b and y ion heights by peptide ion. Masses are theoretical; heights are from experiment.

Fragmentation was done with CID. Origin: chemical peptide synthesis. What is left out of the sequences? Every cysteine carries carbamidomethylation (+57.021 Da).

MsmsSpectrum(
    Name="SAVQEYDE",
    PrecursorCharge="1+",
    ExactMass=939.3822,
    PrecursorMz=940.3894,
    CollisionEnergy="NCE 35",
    m_z=[386.203,515.246,555.193,678.309,683.252,782.320,793.336,853.357],
    relInt=[0.05,0.24,0.11,0.67,0.33,0.17,1.00,0.02],
    label=["b4","b5","y4","b6","y5","y6","b7","y7"]
)

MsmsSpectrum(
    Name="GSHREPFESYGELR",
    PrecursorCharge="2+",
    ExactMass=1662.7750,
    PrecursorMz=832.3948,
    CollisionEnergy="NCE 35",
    m_z=[282.120,288.203,406.196,417.246,438.221,470.717,474.267,514.233,549.267,567.263,595.765,624.276,637.330,664.316,688.797,691.839,724.362,745.339,760.368,803.884,811.385,853.405,940.427,1000.473,1027.459,1097.526,1190.522,1226.569,1247.544,1376.587,1489.671],
    relInt=[0.03,0.38,0.01,0.02,0.14,0.02,0.04,0.04,0.02,0.24,0.01,0.07,0.07,0.03,0.23,0.17,0.65,0.12,0.21,0.10,0.13,0.06,0.57,0.05,0.03,1.00,0.08,0.40,0.08,0.88,0.18],
    label=["b3","y2","b7++","y3","b4","b8++","y4","b9++","y9++","b5","b10++","b11++","y5","b6","b12++","y11++","y6","b13++","y12++","y13++","b7","y7","b8","y8","b9","y9","b10","y10","b11","b12","b13"]
)

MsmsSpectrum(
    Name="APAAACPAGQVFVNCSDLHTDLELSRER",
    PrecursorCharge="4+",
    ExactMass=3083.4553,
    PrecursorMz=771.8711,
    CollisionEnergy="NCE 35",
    m_z=[240.134,311.171,330.693,382.208,451.756,456.913,509.270,524.266,542.239,559.794,577.609,615.623,628.323,648.646,660.379,684.865,697.669,710.329,730.692,742.379,785.895,789.421,792.385,816.064,848.415,865.910,895.409,901.759,902.505,922.931,925.438,949.117,970.789,972.466,983.949,994.477,1005.147,1017.532,1034.472,1046.000,1091.986,1095.534,1141.546,1148.528,1159.563,1188.074,1240.614,1272.119],
    relInt=[0.02,0.03,0.01,0.08,0.06,0.01,0.01,0.03,0.13,0.02,0.04,0.08,0.05,0.17,0.03,0.10,0.44,0.11,0.18,0.05,0.17,0.02,0.04,0.03,0.69,0.29,0.37,0.30,0.28,1.00,0.13,0.09,0.05,0.65,0.01,0.27,0.02,0.02,0.02,0.71,0.05,0.17,0.10,0.01,0.02,0.04,0.01,0.08],
    label=["b3","b4","y5++","b5","y7++","y11+++","y8++","y13+++","b6","y9++","y14+++","y15+++","y10++","y16+++","y5","y11++","y17+++","b8","y18+++","y12++","y13++","y6","y20+++","y21+++","y22+++","y14++","b10","y23+++","y7","y15++","y24+++","y25+++","b27+++","y16++","b19++","b11","y27+++","y8","b20++","y17++","b21++","y18++","b12","b22++","y19++","y20++","b13","y22++"]
)

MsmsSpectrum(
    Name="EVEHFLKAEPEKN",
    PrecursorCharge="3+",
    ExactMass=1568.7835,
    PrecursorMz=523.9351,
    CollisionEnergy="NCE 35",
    m_z=[229.118,244.129,261.156,344.169,358.161,390.198,408.217,442.237,464.759,477.756,487.251,495.220,538.293,542.277,590.803,606.822,616.294,642.288,655.325,671.344,687.331,719.372,720.878,755.372,815.426,883.467,1075.578,1083.547],
    relInt=[0.04,0.11,0.09,0.04,0.01,0.02,0.16,0.12,0.17,0.21,1.00,0.04,0.26,0.20,0.02,0.35,0.10,0.03,0.16,0.48,0.21,0.62,0.20,0.10,0.03,0.03,0.01,0.02],
    label=["b2","y4++","y2","y6++","b3","y3","y7++","b7++","y8++","b8++","y4","b4","y9++","b9++","b10++","y10++","y5","b5","b11++","y11++","y6","b12++","y12++","b6","y7","b7","y9","b9"]
)

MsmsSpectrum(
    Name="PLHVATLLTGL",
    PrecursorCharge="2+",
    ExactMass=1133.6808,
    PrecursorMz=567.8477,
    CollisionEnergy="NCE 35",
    m_z=[189.123,290.171,310.182,348.203,403.255,423.266,447.271,462.779,473.790,502.300,516.339,518.309,519.321,617.387,619.356,688.424,732.440,787.492,845.524,946.572,1003.594],
    relInt=[0.05,0.45,0.05,0.05,0.18,0.17,0.14,0.03,0.61,1.00,0.42,0.42,0.15,0.14,0.42,0.06,0.29,0.15,0.97,0.42,0.11],
    label=["y2","y3","b6++","b3","y4","b8++","b4","y9++","b9++","b10++","y5","b5","y10++","y6","b6","y7","b7","y8","b8","b9","b10"]
)

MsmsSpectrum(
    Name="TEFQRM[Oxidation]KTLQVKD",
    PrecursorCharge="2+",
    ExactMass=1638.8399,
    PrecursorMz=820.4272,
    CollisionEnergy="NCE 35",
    m_z=[262.140,361.208,489.267,506.225,602.351,631.848,640.327,662.326,689.861,703.398,705.382,753.909,769.903,809.361,937.456,1038.504,1151.588,1279.646,1378.715],
    relInt=[0.04,0.04,0.04,0.02,0.04,0.04,0.04,0.04,0.29,0.08,0.19,1.00,0.02,0.04,0.10,0.02,0.08,0.06,0.06],
    label=["y2","y3","y4","b4","y5","y10++","b10++","b5","b11++","y6","y11++","b12++","y12++","b6","b7","b8","b9","b10","b11"]
)

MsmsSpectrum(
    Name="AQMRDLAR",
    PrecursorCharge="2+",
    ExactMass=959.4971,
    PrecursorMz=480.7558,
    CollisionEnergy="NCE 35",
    m_z=[175.119,200.103,244.126,246.156,315.688,331.143,358.181,359.240,381.208,393.700,445.237,474.267,487.245,602.271,715.356,761.409,786.393],
    relInt=[0.26,0.09,0.04,0.04,0.03,0.02,0.02,0.90,0.33,0.21,0.10,0.15,0.04,1.00,0.09,0.02,0.44],
    label=["y1","b2","b4++","y2","y5++","b3","b6++","y3","y6++","b7++","y7++","y4","b4","b5","b6","y6","b7"]
)

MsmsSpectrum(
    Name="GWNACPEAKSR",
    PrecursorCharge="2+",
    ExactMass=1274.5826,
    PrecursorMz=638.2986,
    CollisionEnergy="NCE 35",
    m_z=[244.108,262.151,344.193,358.151,390.246,424.208,429.188,459.727,461.283,516.748,589.219,590.326,609.788,687.378,815.314,847.409,886.351,918.446,1014.446,1032.489,1101.478],
    relInt=[0.11,0.08,0.02,0.11,0.05,0.06,0.18,0.11,0.13,0.50,0.12,0.06,0.04,1.00,0.02,0.47,0.02,0.27,0.02,0.14,0.02],
    label=["b2","y2","y6++","b3","y3","y7++","b4","y8++","y4","y9++","b5","y5","y10++","y6","b7","y7","b8","y8","b9","y9","b10"]
)

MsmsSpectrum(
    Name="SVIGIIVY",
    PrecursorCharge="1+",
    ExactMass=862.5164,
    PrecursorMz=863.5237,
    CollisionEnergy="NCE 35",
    m_z=[357.213,470.297,564.339,583.381,677.423,682.450],
    relInt=[0.05,0.39,0.04,0.66,0.22,1.00],
    label=["b4","b5","y5","b6","y6","b7"]
)

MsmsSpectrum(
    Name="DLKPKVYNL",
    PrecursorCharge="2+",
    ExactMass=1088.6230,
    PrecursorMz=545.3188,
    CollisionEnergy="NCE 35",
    m_z=[229.118,246.145,357.213,409.208,422.750,431.263,479.771,487.805,508.277,582.361,636.372,681.429,733.424,844.493,861.519],
    relInt=[0.06,0.04,0.03,0.05,0.09,0.38,0.08,0.51,0.01,0.01,0.01,0.06,1.00,0.14,0.09],
    label=["b2","y2","b3","y3","b7++","y7++","b8++","y8++","y4","b5","y5","b6","y6","b7","y7"]
)

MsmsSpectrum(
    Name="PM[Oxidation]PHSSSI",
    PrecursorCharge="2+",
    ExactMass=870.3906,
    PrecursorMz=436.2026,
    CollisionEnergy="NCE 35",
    m_z=[132.102,219.134,240.107,245.095,283.623,306.166,314.158,327.139,370.655,387.676,393.198,479.207,530.257,566.239,627.310,653.271,740.303,774.345],
    relInt=[0.04,0.52,0.03,0.59,0.08,0.12,0.02,0.34,0.94,0.01,0.22,0.71,0.04,0.27,1.00,0.35,0.19,0.07],
    label=["y1","y2","b4++","b2","b5++","y3","y6++","b6++","b7++","y7++","y4","b4","y5","b5","y6","b6","b7","y7"]
)

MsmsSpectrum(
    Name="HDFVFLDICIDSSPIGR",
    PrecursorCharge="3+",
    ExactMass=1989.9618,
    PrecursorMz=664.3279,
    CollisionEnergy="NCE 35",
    m_z=[232.140,422.730,437.708,442.277,494.250,499.230,502.745,529.309,559.287,574.266,616.341,630.808,646.298,688.321,731.368,746.877,759.382,775.353,796.411,844.452,869.945,874.409,880.422,908.932,987.493,1004.483,1147.524],
    relInt=[0.01,0.01,0.01,0.14,0.06,0.02,0.04,0.16,0.02,1.00,0.05,0.06,0.14,0.02,0.16,0.01,0.03,0.09,0.02,0.05,0.04,0.06,0.06,0.01,0.05,0.03,0.02],
    label=["y2","y8++","b7++","y4","b8++","b4","y9++","y5","y10++","b9++","y6","b10++","b5","b11++","y7","y13++","b6","b13++","y14++","y8","y15++","b7","b15++","b16++","b8","y9","b9"]
)

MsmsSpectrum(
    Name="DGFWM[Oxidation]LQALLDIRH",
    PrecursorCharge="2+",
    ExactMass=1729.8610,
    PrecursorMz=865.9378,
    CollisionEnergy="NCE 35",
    m_z=[312.178,320.124,425.262,506.203,540.289,613.340,653.239,706.379,766.457,779.914,788.403,808.424,837.494,894.381,965.419,1078.637,1191.587,1225.672,1306.614,1411.751,1419.698,1575.799],
    relInt=[0.20,0.06,0.56,0.06,0.50,0.07,0.50,0.22,0.57,0.22,0.04,0.72,1.00,0.09,0.61,0.70,0.22,0.17,0.17,0.04,0.11,0.22],
    label=["y2","b3","y3","b4","y4","y10++","b5","y11++","y6","y12++","b13++","y13++","y7","b7","b8","y9","b10","y10","b11","y11","b12","b13"]
)